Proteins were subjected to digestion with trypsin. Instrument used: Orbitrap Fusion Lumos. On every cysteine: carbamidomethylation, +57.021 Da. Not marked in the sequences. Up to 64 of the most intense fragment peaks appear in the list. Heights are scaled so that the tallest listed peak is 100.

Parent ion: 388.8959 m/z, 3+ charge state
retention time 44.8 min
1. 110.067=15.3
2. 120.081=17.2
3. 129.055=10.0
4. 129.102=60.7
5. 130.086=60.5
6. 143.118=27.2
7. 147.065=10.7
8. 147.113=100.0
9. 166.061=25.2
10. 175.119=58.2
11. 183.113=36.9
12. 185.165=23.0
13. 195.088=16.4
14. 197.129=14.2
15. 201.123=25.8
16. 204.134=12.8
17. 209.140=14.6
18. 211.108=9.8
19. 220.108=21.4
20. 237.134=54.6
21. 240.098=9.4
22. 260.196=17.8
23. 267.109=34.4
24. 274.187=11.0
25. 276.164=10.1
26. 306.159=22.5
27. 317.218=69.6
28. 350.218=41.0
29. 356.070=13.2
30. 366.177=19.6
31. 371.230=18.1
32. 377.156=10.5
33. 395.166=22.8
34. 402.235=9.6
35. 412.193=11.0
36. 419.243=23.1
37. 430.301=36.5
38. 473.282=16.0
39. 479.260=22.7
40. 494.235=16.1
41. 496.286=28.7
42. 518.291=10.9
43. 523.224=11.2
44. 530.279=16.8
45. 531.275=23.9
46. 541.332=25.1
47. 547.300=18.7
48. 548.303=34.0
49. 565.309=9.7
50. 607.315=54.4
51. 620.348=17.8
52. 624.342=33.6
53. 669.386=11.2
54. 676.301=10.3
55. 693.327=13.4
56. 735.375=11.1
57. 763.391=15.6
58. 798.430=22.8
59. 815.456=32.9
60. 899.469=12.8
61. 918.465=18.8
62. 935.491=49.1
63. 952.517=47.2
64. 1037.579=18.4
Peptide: LVHEQQLGIK - 0.99
PTMs: none; Chemical formula: C52H89N15O15; Calculated mass: 1163.6663 Da; Intensity explained: 48%; Bonds covered: 8 of 9; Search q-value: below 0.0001; Measured neutral mass: 1163.666 Da; Order not fixed by the main ion series: L1-V2
What each peak is:
129.102  y(1)-H2O
130.086  y(1)-NH3
147.113  y(1)
185.165  a(2)
260.196  y(2)
317.218  y(3)
350.218  b(3)
366.177  int. VHE
377.156  int. HEQ-H2O
395.166  int. HEQ
430.301  y(4)
479.260  b(4)
494.235  int. VHEQ
523.224  int. HEQQ
541.332  y(5)-NH3
607.315  b(5)
669.386  y(6)-NH3
735.375  b(6)
798.430  y(7)-NH3
815.456  y(7)
935.491  y(8)-NH3
952.517  y(8)